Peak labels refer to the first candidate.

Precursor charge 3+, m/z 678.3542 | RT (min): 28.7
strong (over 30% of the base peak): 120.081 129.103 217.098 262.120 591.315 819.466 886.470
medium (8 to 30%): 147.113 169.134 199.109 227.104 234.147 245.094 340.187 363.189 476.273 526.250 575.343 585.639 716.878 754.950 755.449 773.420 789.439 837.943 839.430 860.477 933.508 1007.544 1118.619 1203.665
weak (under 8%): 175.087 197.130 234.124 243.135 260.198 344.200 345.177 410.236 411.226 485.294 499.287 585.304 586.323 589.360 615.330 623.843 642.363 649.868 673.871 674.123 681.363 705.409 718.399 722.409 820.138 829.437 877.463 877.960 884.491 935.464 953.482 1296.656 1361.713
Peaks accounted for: y1+ +K at 147.113, y2+ +S at 234.147, y3+ +E at 363.189, y4+ +L at 476.273, y5+ +V at 575.343, y6+ +F at 722.409, y7+ +P at 819.466, y7++ at 410.236, y8+ +N at 933.508, y10+ +GK at 1118.619, y11++ +Q at 623.843, y12+ +D at 1361.713, y12++ at 681.363, y13++ +A at 716.878, y14++ +L at 773.420, y15++ +E at 837.943, y16++ +P at 886.470, y16+++ at 591.315, b2+ +FN at 262.120, y1-H2O+ at 129.103, y3-H2O+ at 345.177, y11-NH3++ at 615.330, y15-NH3++ at 829.437, y16-H2O++ at 877.463, y16-NH3++ at 877.960, b2-NH3+ at 245.094, b17-NH3++ at 935.464, a2+ at 234.124, PE-CO internal at 199.109, PE internal at 227.104, EL internal at 243.135, PEL internal at 340.187, PFV internal at 344.200, PELA internal at 411.226, PELAD internal at 526.250, PFVLE internal at 586.323, imm. F at 120.081
ID: FNPELADQGKNPFVLESK - 99%
Modifications: none
Chemical formula: C92H141N23O29
Calculated mass: 2032.0266 Da
Intensity explained: 74%
Cleavages seen: 15 of 17
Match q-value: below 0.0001
Protein match: Pyruvate:ferredoxin oxidoreductase (poR, Q726T1)
Protein positions: 1102-1119
Protein's organism: Nitratidesulfovibrio vulgaris
Precursor neutral mass: 2032.041 Da
Residues whose order the peaks leave open: F1-N2, G9-K10
Probable second peptide in the scan: KQEGAKLEIVGQKVPVFAAETVEIK, 4+, precursor 678.65. Ions: y2+ at 260.198, y5+ at 589.360, b6+ at 642.363, y6+ at 718.399, b7+ at 755.449, y7+ at 789.439, y8+ at 860.477, b8+ at 884.491, y9+ at 1007.544, y11+ at 1203.665

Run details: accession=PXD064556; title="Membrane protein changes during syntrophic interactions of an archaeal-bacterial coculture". Species listed for the study: Nitratidesulfovibrio vulgaris str. Hildenborough and Methanococcus maripaludis S2. Sample conditions: material: whole cells; medium: CCMA medium, anaerobic, 37 °C; time: stationary phase. Proteolysis: trypsin. Acquisition details: instrument Orbitrap Exploris 480, fragmentation HCD.